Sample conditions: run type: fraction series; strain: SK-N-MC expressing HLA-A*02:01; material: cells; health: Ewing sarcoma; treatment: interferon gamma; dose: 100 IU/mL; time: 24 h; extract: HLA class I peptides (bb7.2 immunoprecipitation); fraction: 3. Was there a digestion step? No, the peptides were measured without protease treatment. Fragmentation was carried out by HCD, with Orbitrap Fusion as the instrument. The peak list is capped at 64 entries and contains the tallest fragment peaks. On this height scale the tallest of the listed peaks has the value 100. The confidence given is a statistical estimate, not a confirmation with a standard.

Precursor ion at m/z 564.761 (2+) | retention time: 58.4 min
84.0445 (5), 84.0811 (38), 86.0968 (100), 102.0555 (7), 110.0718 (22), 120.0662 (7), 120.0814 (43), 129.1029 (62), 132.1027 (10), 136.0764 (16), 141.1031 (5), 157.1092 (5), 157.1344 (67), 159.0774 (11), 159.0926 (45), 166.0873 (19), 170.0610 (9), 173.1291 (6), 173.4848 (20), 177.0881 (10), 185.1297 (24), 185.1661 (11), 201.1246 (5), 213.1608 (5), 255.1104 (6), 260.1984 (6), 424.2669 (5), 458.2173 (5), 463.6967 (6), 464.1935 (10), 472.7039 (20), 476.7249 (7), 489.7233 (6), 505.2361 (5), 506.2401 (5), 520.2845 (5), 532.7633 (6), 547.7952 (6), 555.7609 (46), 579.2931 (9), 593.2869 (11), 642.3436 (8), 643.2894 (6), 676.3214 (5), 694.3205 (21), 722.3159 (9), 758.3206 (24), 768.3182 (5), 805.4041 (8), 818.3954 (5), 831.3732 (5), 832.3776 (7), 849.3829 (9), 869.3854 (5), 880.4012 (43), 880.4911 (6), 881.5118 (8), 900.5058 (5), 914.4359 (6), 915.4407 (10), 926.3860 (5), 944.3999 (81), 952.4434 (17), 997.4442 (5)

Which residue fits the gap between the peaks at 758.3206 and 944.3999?
It works out to 186.0793, which fits tryptophan (W) (residue mass 186.0793).

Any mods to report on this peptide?
The answer is yes: oxidation on M7.

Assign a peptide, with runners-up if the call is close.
{"ALWDRYM[Oxidation]GT": "99%"}

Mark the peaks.
86.0968,imm. L/I
102.0555,y1-18
120.0662,y1
136.0764,imm. Y
157.1344,a2
159.0774,y2-18
159.0926,imm. W
177.0881,y2
185.1297,b2
458.2173,internal WDR
463.6967,y7-18^2
464.1935,y7-17^2
472.7039,y7^2
476.7249,b7^2
505.2361,b8^2
532.7633,parent-64^2
555.7609,parent-18^2
579.2931,y5-64
642.3436,b5
643.2894,y5
694.3205,y6-64
758.3206,y6
805.4041,b6
880.4012,y7-64
926.3860,y7-18
944.3999,y7
952.4434,b7

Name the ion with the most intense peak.
The signal at m/z 86.0968 is annotated imm. L/I: the immonium ion of leucine or isoleucine.